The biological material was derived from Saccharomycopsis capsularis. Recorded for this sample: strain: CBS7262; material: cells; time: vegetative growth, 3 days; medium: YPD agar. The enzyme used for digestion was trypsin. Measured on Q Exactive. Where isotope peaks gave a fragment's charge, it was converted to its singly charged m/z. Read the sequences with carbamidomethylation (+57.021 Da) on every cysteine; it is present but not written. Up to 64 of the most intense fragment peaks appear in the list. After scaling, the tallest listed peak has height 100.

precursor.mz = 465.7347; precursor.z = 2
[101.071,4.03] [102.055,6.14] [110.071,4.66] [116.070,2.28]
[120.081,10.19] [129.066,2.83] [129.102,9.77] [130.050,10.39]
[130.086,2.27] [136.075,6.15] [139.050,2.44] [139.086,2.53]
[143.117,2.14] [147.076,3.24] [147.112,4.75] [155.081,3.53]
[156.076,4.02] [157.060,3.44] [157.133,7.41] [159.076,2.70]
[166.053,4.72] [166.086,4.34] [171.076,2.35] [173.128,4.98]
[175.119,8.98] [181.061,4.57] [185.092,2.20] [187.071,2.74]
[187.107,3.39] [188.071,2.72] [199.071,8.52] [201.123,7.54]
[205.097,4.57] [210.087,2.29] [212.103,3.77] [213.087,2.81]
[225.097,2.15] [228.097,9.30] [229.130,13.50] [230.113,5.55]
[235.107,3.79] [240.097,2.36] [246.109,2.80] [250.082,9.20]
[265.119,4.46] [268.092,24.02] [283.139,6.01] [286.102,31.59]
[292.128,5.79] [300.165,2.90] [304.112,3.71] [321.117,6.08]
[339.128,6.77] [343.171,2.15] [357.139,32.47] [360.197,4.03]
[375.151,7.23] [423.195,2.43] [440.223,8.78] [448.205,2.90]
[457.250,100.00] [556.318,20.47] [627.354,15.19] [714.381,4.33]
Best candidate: [Acetyl]-SSSAVPGGAR
ID confidence: 99%
Mods: acetylation on the N-terminus | Theoretical neutral mass: 929.4567 Da | Precursor mass error: -1.9 ppm | Matched intensity: 62% | Bonds covered: 7 of 9 | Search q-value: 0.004 | Precursor neutral mass: 929.455 Da | Residues the ladder does not order: G7-A9
Assigned peaks: 457.250 y5, 357.139 b4-H2O, 286.102 b3-H2O, 556.318 y6, 627.354 y7, 229.130 y5++, 130.050 b1, 228.097 SSA-H2O internal, 175.119 y1, 440.223 y5-NH3, 199.071 b2-H2O, 375.151 b4, 102.055 a1, 283.139 PGGA internal, 714.381 y8, 360.197 y4, 101.071 GA-CO internal, 212.103 PGG internal, 304.112 b3, 155.081 PG internal, 129.066 GA internal, 246.109 SSA internal, 159.076 SA internal, 343.171 y4-NH3